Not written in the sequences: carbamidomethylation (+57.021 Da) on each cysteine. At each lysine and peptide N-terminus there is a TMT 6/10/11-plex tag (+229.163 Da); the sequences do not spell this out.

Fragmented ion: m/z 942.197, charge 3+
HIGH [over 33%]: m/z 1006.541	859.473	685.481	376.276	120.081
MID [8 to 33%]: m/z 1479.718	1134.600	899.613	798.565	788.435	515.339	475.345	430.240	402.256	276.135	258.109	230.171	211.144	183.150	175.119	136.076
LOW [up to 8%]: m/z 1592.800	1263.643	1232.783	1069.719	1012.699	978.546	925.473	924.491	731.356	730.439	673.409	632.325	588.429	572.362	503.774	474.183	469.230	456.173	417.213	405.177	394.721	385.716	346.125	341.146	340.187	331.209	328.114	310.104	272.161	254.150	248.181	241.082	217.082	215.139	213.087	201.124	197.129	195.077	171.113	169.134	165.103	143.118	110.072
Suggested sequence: TAIGTDAFQETDIYGITLPIVK
Probability correct: 99%
Molecular formula: C124[13C]8H212N26[15N]2O39; Explained intensity: 84%; Bond coverage: 19 of 21; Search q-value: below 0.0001; Residues the ladder does not order: T1-A2, T11-D12
Assignments:
120.081  immonium F
136.076  immonium Y
143.118  int IG-CO
171.113  int IG
183.150  int LP-CO
197.129  int IT-H2O
211.144  int LP
215.139  int IT
217.082  int TD
230.171  cleaved tag
254.150  int IGT-H2O
258.109  int QE
272.161  int IGT
276.135  int FQ
328.114  int ETD-H2O
346.125  int ETD
376.276  y1
402.256  b2
405.177  int FQE
474.183  int QETD
475.345  y2
515.339  b3
572.362  b4
588.429  y3
673.409  b5
685.481  y4
788.435  b6
798.565  y5
859.473  b7
899.613  y6
978.546  a8
1006.541  b8
1012.699  y7
1069.719  y8
1134.600  b9
1232.783  y9
1263.643  b10
1479.718  b12
1592.800  b13

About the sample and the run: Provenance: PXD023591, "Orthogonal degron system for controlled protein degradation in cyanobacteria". Sample origin: Synechococcus elongatus PCC 7942 = FACHB-805. Conditions of this sample: strain: PCC 7942; method: TMT labelling, nanoLC-MS/MS Q Exactive HF-X, HCD DDA; mixed conditions: uninduced, 2 h induced, 4 h induced degron system (3 replicates each). For digestion, trypsin was used.